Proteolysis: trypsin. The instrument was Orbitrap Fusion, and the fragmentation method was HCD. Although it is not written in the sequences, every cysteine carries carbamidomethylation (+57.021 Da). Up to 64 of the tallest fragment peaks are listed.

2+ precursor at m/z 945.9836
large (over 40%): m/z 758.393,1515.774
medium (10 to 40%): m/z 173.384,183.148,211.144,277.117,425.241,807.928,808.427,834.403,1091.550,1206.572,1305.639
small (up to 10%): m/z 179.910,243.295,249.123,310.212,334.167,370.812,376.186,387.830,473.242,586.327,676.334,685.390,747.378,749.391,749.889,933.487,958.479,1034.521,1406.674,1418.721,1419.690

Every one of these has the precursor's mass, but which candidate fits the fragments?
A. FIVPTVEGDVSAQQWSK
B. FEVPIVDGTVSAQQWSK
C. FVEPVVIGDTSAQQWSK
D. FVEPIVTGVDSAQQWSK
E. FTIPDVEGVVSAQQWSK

Candidate B. Count the b and y ions that match: 5 for A, 18 for B, 8 for C, 12 for D and 6 for E.

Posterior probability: 0.99
Explained peaks: internal PI-CO at 183.148, internal PI at 211.144, a2 at 249.123, b2 at 277.117, internal VPI at 310.212, b3 at 376.186, internal PIVD at 425.241, b4 at 473.242, b5 at 586.327, y5 at 676.334, b6 at 685.390, y6 at 747.378, y14-H2O²⁺ at 749.391, y14-NH3²⁺ at 749.889, y14²⁺ at 758.393, y15²⁺ at 807.928, y15²⁺ iso1 at 808.427, y7 at 834.403, y8 at 933.487, b9 at 958.479, y9 at 1034.521, y10 at 1091.550, y11 at 1206.572, y12 at 1305.639, y13 at 1418.721, y14 at 1515.774